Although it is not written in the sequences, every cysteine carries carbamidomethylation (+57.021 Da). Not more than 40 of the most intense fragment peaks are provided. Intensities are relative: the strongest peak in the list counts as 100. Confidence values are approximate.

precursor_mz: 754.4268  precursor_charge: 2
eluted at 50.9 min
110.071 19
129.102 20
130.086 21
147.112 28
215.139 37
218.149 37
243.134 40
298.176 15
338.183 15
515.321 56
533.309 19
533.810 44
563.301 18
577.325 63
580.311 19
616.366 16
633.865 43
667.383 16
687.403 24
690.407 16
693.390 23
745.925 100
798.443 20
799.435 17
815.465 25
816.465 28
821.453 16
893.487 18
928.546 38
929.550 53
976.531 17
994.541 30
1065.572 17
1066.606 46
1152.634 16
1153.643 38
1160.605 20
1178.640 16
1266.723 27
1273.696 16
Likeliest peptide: EIISHLQATPSLAK (confidence 99%)
Modified residues: none; Elemental formula: C67H114N18O21; Precursor mass error: -1.0 ppm; Explained intensity: 46%; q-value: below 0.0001; Protein: Lectin family protein (TGME49_258950, S8F149); Position in protein: 518-531
Fragment assignments:
- 110.07: imm(H)
- 129.10: y1-H2O
- 130.09: y1-NH3
- 147.11: y1
- 215.14: a2
- 218.15: y2
- 243.13: b2
- 298.18: int(PSL)
- 338.18: int(ISH)
- 515.32: y5
- 533.31: y10^2+
- 580.31: b5
- 616.37: y6
- 687.40: y7
- 693.39: b6
- 798.44: y8-NH3
- 815.47: y8
- 821.45: b7
- 928.55: y9
- 1152.63: y11
- 1160.61: b11-NH3

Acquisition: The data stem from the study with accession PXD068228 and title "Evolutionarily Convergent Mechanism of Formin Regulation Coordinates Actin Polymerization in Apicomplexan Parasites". Source species: Toxoplasma gondii ME49. Sample conditions: strain: ME49; extract: in-gel tryptic digest. Digestion: trypsin. Note that the instrument was Orbitrap Eclipse.